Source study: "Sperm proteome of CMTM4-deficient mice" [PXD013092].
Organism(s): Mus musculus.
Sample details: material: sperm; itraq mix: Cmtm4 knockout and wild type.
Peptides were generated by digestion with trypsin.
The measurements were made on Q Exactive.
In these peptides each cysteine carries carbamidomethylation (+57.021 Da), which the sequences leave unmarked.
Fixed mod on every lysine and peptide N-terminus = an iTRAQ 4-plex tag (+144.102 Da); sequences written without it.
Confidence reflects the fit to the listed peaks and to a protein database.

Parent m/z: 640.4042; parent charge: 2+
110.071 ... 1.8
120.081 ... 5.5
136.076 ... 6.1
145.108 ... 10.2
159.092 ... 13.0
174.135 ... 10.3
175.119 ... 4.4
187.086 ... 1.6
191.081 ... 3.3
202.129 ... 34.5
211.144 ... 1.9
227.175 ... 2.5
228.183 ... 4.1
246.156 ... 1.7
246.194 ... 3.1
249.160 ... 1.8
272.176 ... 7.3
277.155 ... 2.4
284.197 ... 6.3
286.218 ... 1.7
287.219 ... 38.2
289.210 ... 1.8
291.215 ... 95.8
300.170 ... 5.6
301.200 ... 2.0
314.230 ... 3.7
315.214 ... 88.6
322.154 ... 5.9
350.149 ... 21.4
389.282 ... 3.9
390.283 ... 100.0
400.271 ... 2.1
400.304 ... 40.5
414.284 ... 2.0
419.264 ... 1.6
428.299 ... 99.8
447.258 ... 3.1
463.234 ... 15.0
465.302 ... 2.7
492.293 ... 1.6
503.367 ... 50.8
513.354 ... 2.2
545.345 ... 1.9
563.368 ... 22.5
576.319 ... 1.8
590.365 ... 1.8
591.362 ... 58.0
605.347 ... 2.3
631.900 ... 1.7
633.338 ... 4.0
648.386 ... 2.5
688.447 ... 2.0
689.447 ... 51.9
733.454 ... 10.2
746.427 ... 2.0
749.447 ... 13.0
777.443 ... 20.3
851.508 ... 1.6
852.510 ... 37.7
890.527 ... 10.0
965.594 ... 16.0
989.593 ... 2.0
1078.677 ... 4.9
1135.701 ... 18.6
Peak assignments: 291.215 y1 +K | 390.283 y2 +V | 503.367 y3 +I | 689.447 y4 +W | 852.510 y5 +Y | 965.594 y6 +L | 1078.677 y7 +L | 202.129 b1 +G | 315.214 b2 +L | 428.299 b3 +L | 591.362 b4 +Y | 777.443 b5 +W | 890.527 b6 +I | 989.593 b7 +V | 174.135 a1 | 287.219 a2 | 400.304 a3 | 563.368 a4 | 749.447 a5 | 227.175 int. LL | 249.160 int. LY-CO | 272.176 int. WI-CO | 277.155 int. LY | 300.170 int. WI | 322.154 int. YW-CO | 350.149 int. YW | 463.234 int. LYW | 576.319 int. LLYW | 136.076 imm. Y | 159.092 imm. W | 145.108 whole tag
Sequence: GLLYWIVK [high]
Modifications: only the fixed ones; Intensity explained: 89%; Cleavages seen: 7 of 7; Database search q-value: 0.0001; Source protein: Pro-cathepsin H (Ctsh, P49935); Location: 291-298; Species: Mus musculus